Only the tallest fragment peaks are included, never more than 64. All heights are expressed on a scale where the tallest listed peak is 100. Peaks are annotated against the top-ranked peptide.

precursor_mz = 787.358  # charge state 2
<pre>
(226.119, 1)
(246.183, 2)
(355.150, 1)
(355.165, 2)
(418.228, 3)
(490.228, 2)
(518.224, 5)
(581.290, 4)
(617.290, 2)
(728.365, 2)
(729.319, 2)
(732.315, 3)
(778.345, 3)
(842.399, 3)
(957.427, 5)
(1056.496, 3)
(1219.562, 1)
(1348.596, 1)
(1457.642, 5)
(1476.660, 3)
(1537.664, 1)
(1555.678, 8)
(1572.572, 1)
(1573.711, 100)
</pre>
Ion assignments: 226.119 -> b2, 246.183 -> y2, 355.165 -> b3, 418.228 -> y4, 490.228 -> a4, 518.224 -> b4, 581.290 -> y5, 617.290 -> b5, 728.365 -> y6, 732.315 -> b6, 778.345 -> precursor-H2O++, 842.399 -> y7, 957.427 -> y8, 1056.496 -> y9, 1219.562 -> y10, 1348.596 -> y11, 1476.660 -> y12, 1573.711 -> precursor
Best match: PQEYVDNFYGDVK [0.99]
Mods: none; Elemental formula: C72H100N16O24; Theoretical neutral mass: 1572.7096 Da; Organism: Akkermansia muciniphila; Precursor neutral mass: 1572.701 Da; Specificity: one end was not made by the enzyme; Order not fixed by the main ion series: G10-D11, V12-K13

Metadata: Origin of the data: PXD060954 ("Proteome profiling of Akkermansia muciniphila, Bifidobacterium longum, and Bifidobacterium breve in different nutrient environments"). Sample organism: Akkermansia muciniphila ATCC BAA-835. Experimental condition: strain: ATCC BAA-835; treatment: monoculture; medium: BHI base medium; material: cell pellet; time: 24 h. The peptides come from proteins digested with trypsin. Instrument: timsTOF Pro.